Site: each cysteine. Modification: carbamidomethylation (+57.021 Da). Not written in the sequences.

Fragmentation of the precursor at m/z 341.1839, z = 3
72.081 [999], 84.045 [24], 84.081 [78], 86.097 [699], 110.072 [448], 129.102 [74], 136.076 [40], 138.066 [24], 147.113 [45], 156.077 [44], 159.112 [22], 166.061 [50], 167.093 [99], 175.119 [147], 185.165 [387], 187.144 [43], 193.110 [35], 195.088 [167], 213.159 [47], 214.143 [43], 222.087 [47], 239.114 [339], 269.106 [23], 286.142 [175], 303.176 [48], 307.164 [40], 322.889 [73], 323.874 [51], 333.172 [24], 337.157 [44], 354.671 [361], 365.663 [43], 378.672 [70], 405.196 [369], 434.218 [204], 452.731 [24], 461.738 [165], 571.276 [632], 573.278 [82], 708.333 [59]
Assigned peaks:
72.08 → immonium V
84.05 → immonium Q-NH3
86.10 → immonium L/I
110.07 → immonium H
175.12 → y1
185.17 → a2
213.16 → b2
239.11 → int. TH
269.11 → int. HM
286.14 → y4 2+
303.18 → y2
354.67 → y5 2+
405.20 → y6 2+
434.22 → y3
452.73 → y7-H2O 2+
461.74 → y7 2+
571.28 → y4
708.33 → y5
Candidates, best first:
1. VITHHMQR	very strong
Formula: C43H72N16O11S; Precursor mass error: +1.1 ppm; From protein: Actin-related protein 3 (ACTR3, P61158); Residues: 367-374; Precursor neutral mass: 1020.530 Da; Order not fixed by the main ion series: none

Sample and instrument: The sample was obtained from Homo sapiens. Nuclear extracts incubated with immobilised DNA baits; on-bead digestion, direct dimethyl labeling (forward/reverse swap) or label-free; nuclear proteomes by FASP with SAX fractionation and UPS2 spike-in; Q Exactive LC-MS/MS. Sample details: material: peripheral blood mononuclear cell nuclear extract; treatment: none (nuclear proteome); extract: nuclear extract, FASP digest; method: label-free, UPS2 spike-in. Which fragmentation method? HCD.